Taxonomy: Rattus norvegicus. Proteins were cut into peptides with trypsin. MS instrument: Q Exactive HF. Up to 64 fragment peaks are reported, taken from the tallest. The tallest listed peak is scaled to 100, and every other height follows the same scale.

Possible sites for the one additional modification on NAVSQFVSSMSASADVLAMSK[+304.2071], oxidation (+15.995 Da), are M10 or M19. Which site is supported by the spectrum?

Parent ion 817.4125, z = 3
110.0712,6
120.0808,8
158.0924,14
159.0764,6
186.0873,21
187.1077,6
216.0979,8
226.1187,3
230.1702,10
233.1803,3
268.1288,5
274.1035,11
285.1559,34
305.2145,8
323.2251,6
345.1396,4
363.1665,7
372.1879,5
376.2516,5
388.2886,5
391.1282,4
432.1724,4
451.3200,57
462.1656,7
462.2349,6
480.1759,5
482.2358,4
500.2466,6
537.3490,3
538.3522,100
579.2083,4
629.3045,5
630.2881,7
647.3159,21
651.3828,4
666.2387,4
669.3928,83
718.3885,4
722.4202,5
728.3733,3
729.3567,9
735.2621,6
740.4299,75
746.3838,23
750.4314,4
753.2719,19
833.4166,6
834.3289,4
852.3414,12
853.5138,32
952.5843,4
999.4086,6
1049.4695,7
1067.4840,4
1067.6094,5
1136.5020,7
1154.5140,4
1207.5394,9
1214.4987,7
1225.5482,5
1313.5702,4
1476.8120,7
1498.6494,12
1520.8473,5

The modification resides on M10; written in full, NAVSQFVSSM[+15.9949]SASADVLAMSK[+304.2071]. y3 at 669.3928, y4 at 740.4299 and y5 at 853.5138: consistent with M10, not with M19.

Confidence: near certain
Matched peaks:
m/z 451.32: y1
m/z 538.35: y2
m/z 669.39: y3
m/z 740.43: y4
m/z 853.51: y5
m/z 952.58: y6
m/z 1067.61: y7
m/z 186.09: b2
m/z 285.16: b3
m/z 372.19: b4
m/z 500.25: b5
m/z 647.32: b6
m/z 746.38: b7
m/z 833.42: b8
m/z 1067.48: b10
m/z 1154.51: b11
m/z 1225.55: b12
m/z 1498.65: b15
m/z 651.38: y3-H2O
m/z 722.42: y4-H2O
m/z 268.13: b3-NH3
m/z 482.24: b5-H2O
m/z 629.30: b6-H2O
m/z 630.29: b6-NH3
m/z 728.37: b7-H2O
m/z 729.36: b7-NH3
m/z 1049.47: b10-H2O
m/z 1136.50: b11-H2O
m/z 1207.54: b12-H2O
m/z 158.09: a2
m/z 718.39: a7
m/z 159.08: SA internal
m/z 187.11: VS internal
m/z 216.10: SQ internal
m/z 274.10: SAD internal
m/z 345.14: ASAD internal
m/z 363.17: SQF internal
m/z 462.23: VSQF internal
m/z 120.08: F immonium
m/z 305.21: whole tag